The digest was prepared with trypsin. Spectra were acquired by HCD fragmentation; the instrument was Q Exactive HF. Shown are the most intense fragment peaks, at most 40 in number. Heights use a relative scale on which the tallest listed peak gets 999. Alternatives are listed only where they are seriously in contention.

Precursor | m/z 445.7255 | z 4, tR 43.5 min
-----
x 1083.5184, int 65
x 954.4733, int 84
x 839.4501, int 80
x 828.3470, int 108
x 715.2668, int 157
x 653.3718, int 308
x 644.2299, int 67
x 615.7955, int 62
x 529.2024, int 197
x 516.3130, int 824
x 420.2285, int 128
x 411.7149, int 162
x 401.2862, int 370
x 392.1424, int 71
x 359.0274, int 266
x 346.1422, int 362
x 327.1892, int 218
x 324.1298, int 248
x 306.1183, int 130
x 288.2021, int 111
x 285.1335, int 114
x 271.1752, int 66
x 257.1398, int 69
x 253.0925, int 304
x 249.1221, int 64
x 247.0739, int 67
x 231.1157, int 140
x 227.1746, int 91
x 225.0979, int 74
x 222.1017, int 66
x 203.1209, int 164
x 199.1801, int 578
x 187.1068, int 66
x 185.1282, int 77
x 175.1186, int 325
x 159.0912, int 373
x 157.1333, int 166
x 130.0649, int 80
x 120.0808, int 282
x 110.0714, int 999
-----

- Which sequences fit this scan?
  #1 LLADHFEDWHDILR, probability 99%

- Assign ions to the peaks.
  * 175.1186 = y1
* 288.2021 = y2
* 401.2862 = y3
* 516.3130 = y4
* 653.3718 = y5
* 327.1892 = y5++
* 839.4501 = y6
* 420.2285 = y6++
* 954.4733 = y7
* 1083.5184 = y8
* 615.7955 = y9++
* 227.1746 = b2
* 271.1752 = y2-NH3
* 411.7149 = y6-NH3++
* 199.1801 = a2
* 157.1333 = int(LA-CO)
* 185.1282 = int(LA)
* 225.0979 = int(DH-CO)
* 253.0925 = int(DH)
* 257.1398 = int(HF-CO)
* 285.1335 = int(HF)
* 324.1298 = int(ADH)
* 392.1424 = int(FED)
* 529.2024 = int(DHFE)
* 110.0714 = imm. H
* 120.0808 = imm. F
* 159.0912 = imm. W

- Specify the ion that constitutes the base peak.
  That peak, m/z 110.0714, is imm. H: the immonium ion of histidine.

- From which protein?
  ER membrane protein complex subunit 10 (PCOR1329_LOCUS84278, A0ABN9YEU4, Prorocentrum cordatum), residues 192 to 205.

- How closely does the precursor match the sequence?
  Calc. m/z 445.7258, error -0.6 ppm.